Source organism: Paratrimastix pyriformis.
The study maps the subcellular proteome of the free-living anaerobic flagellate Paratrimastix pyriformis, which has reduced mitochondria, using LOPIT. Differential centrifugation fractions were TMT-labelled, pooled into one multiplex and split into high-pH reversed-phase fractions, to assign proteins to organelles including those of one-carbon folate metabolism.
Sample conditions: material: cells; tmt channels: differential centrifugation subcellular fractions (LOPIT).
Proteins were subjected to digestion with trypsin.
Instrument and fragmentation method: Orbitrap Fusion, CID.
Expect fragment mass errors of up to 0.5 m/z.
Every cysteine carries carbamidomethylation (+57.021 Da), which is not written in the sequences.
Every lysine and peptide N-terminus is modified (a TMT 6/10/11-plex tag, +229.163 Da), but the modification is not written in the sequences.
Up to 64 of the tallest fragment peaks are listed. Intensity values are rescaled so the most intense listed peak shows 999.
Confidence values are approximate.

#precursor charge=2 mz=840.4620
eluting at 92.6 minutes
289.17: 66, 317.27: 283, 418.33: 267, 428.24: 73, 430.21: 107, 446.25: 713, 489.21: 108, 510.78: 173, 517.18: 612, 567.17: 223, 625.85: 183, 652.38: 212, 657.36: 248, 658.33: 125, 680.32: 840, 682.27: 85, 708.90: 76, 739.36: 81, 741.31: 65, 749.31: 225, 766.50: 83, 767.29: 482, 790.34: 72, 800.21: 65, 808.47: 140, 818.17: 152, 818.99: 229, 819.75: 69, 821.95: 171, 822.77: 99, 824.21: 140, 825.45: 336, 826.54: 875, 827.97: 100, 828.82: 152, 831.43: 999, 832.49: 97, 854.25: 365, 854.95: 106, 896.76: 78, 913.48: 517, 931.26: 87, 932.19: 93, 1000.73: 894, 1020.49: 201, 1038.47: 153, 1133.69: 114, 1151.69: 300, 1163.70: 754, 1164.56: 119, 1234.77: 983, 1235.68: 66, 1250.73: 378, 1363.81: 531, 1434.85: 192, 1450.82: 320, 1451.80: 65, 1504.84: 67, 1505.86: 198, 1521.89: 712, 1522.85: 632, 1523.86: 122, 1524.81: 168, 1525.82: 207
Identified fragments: a1+ (289.17) | y3+ or b1+ (317.27) | a2+ (418.33) | b2-H2O+ (428.24) | y4+ (430.21) | b2+ (446.25) | a3+ (489.21) | b3+ (517.18) | a4+ (652.38) | b4+ (680.32) | a5+ (739.36) | b5-H2O+ (749.31) | b5+ (767.29) | y8-H2O+ (808.47) | y8+ (826.54) | parent-H2O++ (831.43) | y9-NH3+ (896.76) | y9+ (913.48) | y10+ (1000.73) | b8-H2O+ (1020.49) | b8+ (1038.47) | b9-H2O+ (1133.69) | b9+ (1151.69) | y11+ (1163.70) | y11+ isotope (1164.56) | y12+ (1234.77) | y12+ isotope (1235.68) | b10+ (1250.73) | y13+ (1363.81) | b12+ (1434.85) | b13+ (1505.86)
Call: SEAYSSPSIVLAAR
Assignment confidence: secure
PTMs: only the fixed ones; Precursor mass error: +0.1 ppm; Share of listed intensity explained: 66%; Bonds covered: 11 of 13; Protein match: dolichyl-diphosphooligosaccharide--protein glycotransferase (PAPYR_2101, A0ABQ8UQT7); Residues: 1343-1356; Measured neutral mass: 1678.909 Da; Specificity: one end was not made by the enzyme